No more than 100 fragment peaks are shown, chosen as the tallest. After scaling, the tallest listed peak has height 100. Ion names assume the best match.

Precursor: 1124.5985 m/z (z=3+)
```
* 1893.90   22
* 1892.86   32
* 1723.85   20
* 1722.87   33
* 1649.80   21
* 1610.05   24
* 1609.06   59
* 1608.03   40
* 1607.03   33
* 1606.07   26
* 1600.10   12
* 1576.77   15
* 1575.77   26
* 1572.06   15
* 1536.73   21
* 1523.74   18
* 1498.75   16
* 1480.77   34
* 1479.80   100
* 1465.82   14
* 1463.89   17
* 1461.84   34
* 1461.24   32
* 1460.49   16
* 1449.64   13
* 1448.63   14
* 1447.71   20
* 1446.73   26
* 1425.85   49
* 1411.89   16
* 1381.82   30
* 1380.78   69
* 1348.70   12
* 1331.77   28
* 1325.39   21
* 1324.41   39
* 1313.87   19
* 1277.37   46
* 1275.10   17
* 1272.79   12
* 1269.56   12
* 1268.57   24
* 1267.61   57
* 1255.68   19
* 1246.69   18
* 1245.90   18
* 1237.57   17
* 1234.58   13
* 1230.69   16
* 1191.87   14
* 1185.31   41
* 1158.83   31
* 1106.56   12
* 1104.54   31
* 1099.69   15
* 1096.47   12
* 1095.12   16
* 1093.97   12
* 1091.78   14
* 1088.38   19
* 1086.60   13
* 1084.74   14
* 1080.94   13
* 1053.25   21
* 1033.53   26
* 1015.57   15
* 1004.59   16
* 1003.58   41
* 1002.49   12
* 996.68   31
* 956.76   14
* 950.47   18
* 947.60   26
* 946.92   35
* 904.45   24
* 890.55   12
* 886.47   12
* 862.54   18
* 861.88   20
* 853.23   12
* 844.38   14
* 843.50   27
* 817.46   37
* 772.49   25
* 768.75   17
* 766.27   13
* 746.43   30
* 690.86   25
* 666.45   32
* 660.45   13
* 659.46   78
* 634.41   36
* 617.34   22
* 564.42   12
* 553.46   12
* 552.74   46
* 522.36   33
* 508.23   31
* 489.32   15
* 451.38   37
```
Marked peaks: 451.38 = y1, 522.36 = y2, 659.46 = y3, 772.49 = y4, 843.50 = y5, 1003.58 = y6, 1230.69 = y8, 1331.77 = y9, 666.45 = y9^2, 1446.73 = y10, 1575.77 = y11, 1722.87 = y12, 861.88 = y12^2, 1892.86 = y14, 946.92 = y14^2, 996.68 = y15^2, 1053.25 = y16^2, 1234.58 = y19^2, 1313.87 = y21^2, 1498.75 = y24^2, 489.32 = b2, 617.34 = b3, 746.43 = b4, 817.46 = b5, 904.45 = b6, 1033.53 = b7, 1104.54 = b8, 1267.61 = b9, 1380.78 = b10, 1479.80 = b11, 1536.73 = b12, 1649.80 = b13, 1185.31 = b19^2, 1425.85 = b23^2, 1461.24 = b24^2, 886.47 = b6-H2O, 1015.57 = b7-H2O, 1086.60 = b8-H2O, 660.45 = y3 13C, 844.38 = y5 13C, 1004.59 = y6 13C, 1268.57 = b9 13C, 1381.82 = b10 13C, 1447.71 = y10 13C, 1480.77 = b11 13C, 1576.77 = y11 13C, 1723.85 = y12 13C, 1893.90 = y14 13C
Possible identities:
1. (tmtpro)-ALQEASEAYLVGLFEDTNLC(cam)AIHAK(tmtpro), probability 0.99
Formula: C138[13C]14H241N33[15N]4O46S
Error: +0.3 ppm
Bonds covered: 23 of 24
Neutral mass: 3370.774 Da
Termini: one end was not made by the enzyme
Residues whose order the peaks leave open: N18-L19

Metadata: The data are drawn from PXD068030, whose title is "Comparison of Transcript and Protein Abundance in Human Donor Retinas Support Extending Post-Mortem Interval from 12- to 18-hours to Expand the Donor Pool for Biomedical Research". The biological source of the sample is Homo sapiens. Sample details: material: retina (macular punch inferior to fovea); mixed in multiplex: post-mortem interval 12 h and 18 h, 7 donors; fraction: high pH fraction 30% acetonitrile. The proteins were cleaved with trypsin. Fragmentation was carried out by CID, with Orbitrap Eclipse as the instrument. Fragment tolerance: 0.5 m/z.